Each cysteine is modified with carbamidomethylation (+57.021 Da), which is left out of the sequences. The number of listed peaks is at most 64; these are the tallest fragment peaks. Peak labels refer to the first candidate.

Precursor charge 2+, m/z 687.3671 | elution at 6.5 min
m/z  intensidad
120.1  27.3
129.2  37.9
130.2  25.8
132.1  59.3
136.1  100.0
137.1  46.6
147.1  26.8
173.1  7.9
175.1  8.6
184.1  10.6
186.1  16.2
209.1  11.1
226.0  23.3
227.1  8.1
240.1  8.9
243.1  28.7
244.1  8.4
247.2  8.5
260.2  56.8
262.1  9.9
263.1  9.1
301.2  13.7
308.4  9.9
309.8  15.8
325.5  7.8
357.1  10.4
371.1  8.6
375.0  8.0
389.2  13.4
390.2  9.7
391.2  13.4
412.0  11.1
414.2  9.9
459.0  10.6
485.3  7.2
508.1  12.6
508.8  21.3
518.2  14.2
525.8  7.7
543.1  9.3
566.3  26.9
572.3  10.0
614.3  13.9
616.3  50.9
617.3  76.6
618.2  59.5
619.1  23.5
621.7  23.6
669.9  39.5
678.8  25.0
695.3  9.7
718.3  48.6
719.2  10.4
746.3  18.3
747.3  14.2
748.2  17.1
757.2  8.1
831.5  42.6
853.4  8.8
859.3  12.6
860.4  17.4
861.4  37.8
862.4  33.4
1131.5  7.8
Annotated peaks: 147.1 -> y1 +K | 260.2 -> y2 +L | 389.2 -> y3 +E | 518.2 -> y4 +E | 617.3 -> y5 +V | 718.3 -> y6 +T | 831.5 -> y7 +I | 508.8 -> y9^2 +GK | 1131.5 -> y10 +D | 566.3 -> y10^2 | 243.1 -> b2 +NQ | 543.1 -> b5 +DGK | 757.2 -> b7 +IT | 129.2 -> y1-H2O | 226.0 -> b2-NH3 | 719.2 -> y6 iso1
Potential peptides:
1. NQDGKITVEELK (very strong, 99%)
Modified residues: none; Formula: C58H100N16O22; Calculated mass: 1372.7198 Da; Matched intensity: 33%; Backbone bonds with an ion: 9 of 11; Order not fixed by the main ion series: N1-Q2, G4-K5

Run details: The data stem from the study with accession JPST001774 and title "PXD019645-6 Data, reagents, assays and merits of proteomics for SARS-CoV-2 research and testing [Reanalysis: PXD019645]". The data also support Vero E6 genome annotation and spectral libraries for DIA and PRM assays of viral proteins. Peptides were produced with trypsin as the protease. Run on Orbitrap Fusion Lumos. Fragment m/z values are accurate only to about 0.5.